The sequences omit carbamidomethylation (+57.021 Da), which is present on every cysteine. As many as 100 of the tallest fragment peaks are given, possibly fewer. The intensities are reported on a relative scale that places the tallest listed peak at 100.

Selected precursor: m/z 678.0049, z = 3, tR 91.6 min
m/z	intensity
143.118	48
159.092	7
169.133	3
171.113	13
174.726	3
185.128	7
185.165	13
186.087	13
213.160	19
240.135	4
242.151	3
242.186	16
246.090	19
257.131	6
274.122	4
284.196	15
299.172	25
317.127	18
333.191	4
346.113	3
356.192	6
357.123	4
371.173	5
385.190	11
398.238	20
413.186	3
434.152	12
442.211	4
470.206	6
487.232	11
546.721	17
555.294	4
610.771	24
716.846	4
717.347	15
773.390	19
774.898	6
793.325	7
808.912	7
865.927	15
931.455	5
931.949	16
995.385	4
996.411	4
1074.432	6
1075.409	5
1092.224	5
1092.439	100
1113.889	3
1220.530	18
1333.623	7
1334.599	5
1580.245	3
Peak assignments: {"y9": 1092.439, "a2": 143.118, "int. NAI": 299.172, "y10^2+": 610.771, "int. NAIV": 398.238, "int. IV": 213.160, "y13^2+": 773.390, "int. MN": 246.090, "y10": 1220.530, "int. MNA": 317.127, "y9^2+": 546.721, "int. IK": 242.186, "int. AIV": 284.196, "y15^2+": 865.927, "b2": 171.113, "int. NA": 186.087, "int. IV-CO": 185.165, "b5": 487.232, "y6": 793.325, "y11": 1333.623, "y14^2+": 808.912, "int. AI": 185.128, "imm. W": 159.092, "b5-NH3": 470.206, "y9-H2O": 1074.432, "y16^2+": 931.455, "y9-NH3": 1075.409, "y8": 995.385, "y12^2+": 716.846, "y2": 333.191}
Suggested sequence: GLMNAIVIKPSDDCNAWK
Confidence: very high
Mods: only the fixed ones; Chemical formula: C88H142N24O27S2; Calculated mass: 2030.9918 Da; Precursor mass error: +0.5 ppm; Matched intensity: 79%; Bond coverage: 11 of 17; Protein's organism: Nematostella vectensis; Measured neutral mass: 2030.993 Da; Order not shown by the fragments: G1-L2, S11-D12, D13-A16, W17-K18

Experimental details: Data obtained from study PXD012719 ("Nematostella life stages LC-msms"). The sample was obtained from Nematostella vectensis. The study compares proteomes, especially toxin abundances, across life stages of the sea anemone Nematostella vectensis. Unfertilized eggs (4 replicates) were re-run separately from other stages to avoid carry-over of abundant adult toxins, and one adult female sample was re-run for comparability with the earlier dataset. Enzyme used for proteolysis: trypsin. Run on Q Exactive, fragmented with HCD.